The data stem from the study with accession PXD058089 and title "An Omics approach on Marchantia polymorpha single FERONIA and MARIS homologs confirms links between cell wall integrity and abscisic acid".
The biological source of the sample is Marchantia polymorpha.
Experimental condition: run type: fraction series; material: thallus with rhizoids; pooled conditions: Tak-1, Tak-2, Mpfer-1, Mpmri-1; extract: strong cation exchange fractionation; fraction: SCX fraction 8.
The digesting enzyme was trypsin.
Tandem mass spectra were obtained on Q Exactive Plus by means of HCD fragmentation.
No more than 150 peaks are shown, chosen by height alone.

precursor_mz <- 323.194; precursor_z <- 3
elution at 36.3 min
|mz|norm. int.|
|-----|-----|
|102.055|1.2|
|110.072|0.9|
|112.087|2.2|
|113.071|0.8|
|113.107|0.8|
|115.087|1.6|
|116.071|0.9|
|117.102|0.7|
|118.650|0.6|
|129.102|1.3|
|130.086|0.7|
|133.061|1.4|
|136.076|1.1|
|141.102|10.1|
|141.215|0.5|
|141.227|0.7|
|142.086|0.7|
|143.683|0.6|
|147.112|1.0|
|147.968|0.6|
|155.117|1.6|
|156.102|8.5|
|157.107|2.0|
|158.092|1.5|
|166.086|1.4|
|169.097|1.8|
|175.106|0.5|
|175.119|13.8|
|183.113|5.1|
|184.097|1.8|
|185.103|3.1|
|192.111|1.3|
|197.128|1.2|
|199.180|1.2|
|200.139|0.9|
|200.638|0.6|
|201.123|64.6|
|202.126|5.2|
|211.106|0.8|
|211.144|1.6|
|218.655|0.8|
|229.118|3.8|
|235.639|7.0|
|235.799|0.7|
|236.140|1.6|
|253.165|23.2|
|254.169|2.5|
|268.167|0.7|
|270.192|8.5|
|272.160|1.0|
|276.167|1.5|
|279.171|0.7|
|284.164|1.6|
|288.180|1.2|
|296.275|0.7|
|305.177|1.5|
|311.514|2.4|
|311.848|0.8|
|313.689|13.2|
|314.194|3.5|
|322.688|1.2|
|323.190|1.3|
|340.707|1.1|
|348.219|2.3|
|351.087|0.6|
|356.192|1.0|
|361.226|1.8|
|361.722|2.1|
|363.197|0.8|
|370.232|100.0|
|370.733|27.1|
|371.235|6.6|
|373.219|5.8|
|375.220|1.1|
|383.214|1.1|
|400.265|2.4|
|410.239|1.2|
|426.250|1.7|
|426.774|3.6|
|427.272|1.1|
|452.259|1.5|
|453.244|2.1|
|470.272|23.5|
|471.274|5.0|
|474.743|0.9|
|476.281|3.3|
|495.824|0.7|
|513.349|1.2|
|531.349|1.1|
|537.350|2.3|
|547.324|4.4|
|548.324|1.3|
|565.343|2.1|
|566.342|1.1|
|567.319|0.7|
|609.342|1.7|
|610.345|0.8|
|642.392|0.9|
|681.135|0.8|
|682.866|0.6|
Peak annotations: 175.119 y1, 276.167 y2, 373.219 y3, 470.272 y4, 235.639 y4^2, 313.689 y5^2, 370.232 y6^2, 426.774 y7^2, 229.118 b2, 157.107 y1-H2O, 158.092 y1-NH3, 356.192 y3-NH3, 452.259 y4-H2O, 453.244 y4-NH3, 609.342 y5-NH3, 305.177 y5-NH3^2, 361.226 y6-H2O^2, 361.722 y6-NH3^2, 211.106 b2-H2O, 201.123 a2, 270.192 internal IR, 112.087 imm(R-NH3), 202.126 a2+i, 236.140 y4^2+i, 314.194 y5^2+i, 370.733 y6^2+i, 371.235 y6^2+2i, 427.272 y7^2+i, 471.274 y4+i, 610.345 y5-NH3+i
Best match: DIIRPPTR (confident, 99%)
Modified residues: none | Molecular formula: C42H74N14O12 | Share of listed intensity explained: 71% | Protein: Mitogen-activated protein kinase (AXG93_4773s1190, A0A176WLN0) | Taxon: Marchantia polymorpha | Observed mass: 966.560 Da